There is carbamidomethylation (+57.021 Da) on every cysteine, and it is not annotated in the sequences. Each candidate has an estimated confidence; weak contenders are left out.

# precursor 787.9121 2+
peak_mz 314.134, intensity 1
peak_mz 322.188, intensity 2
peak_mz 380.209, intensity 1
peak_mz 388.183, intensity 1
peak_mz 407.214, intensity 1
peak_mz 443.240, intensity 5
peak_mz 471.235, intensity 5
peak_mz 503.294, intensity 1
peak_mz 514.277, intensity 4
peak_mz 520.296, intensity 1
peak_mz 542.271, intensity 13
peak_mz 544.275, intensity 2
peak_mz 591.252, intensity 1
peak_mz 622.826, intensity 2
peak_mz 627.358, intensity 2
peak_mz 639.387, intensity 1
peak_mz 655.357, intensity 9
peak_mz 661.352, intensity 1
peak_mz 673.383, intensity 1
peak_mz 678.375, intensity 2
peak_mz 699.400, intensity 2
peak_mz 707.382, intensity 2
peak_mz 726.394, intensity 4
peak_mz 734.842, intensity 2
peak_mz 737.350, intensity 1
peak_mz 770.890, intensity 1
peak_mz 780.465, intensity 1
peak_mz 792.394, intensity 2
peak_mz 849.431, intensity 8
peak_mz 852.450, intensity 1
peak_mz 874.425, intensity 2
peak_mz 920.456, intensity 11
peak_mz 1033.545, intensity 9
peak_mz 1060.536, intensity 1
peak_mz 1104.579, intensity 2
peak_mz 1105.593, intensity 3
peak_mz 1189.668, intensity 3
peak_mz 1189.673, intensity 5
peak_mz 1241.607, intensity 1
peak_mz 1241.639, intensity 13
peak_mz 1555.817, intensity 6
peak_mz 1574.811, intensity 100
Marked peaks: 1574.811 (prec) | 1241.639 (y12) | 542.271 (b5) | 920.456 (y9) | 655.357 (b6) | 1033.545 (y10) | 849.431 (y8) | 443.240 (a4) | 471.235 (b4) | 726.394 (b7) | 514.277 (a5) | 1104.579 (y11) | 792.394 (y7) | 322.188 (LHA internal) | 544.275 (y11-NH3²⁺) | 627.358 (a6) | 852.450 (b9-H2O) | 407.214 (y3) | 520.296 (y4)
ID: YGLHAIAGSANIMTR, probability 99%
Modifications: none; Precursor mass error: +3.9 ppm; Matched intensity: 82%; Protein match: TonB-dependent receptor (CCNA_01859, A0A0H3C8C8); Protein positions: 155-169; Observed mass: 1573.810 Da; Residues the ladder does not order: Y1-L3, S9-N11, M13-R15

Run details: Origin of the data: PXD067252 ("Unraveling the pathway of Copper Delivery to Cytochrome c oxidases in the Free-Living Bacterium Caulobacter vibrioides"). Sample from Caulobacter vibrioides NA1000. Digestion: trypsin. The experiment used timsTOF Pro as its mass spectrometer.